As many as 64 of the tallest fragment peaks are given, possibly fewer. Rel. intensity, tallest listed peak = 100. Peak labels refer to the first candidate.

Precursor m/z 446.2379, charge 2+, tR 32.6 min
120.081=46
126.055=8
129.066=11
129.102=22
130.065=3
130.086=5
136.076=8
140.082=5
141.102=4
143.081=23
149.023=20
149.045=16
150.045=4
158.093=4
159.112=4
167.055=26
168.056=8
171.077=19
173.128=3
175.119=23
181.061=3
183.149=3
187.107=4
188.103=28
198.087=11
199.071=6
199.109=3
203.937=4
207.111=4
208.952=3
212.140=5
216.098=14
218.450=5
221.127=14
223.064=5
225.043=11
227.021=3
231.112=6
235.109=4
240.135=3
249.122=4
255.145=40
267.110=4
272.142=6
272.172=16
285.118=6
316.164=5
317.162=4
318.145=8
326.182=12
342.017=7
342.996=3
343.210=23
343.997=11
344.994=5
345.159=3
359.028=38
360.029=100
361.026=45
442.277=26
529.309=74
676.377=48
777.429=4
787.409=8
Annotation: imm(F) 120.081, y1-17 158.093, y1 175.119, a3 188.103, b3-18 198.087, b3 216.098, y3-17 326.182, y3 343.210, b4-18 345.159, y4 442.277, y5 529.309, y6 676.377, y8-17 787.409
Rank 1: SGAFSVPAR, 0.98
Chemical formula: C39H62N12O12
Error: +0.3 ppm
Share of listed intensity explained: 36%
Order taken from the database: S1-A3, P7-A8

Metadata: Proteins were digested with trypsin. Mass spectrometer used: Q Exactive HF.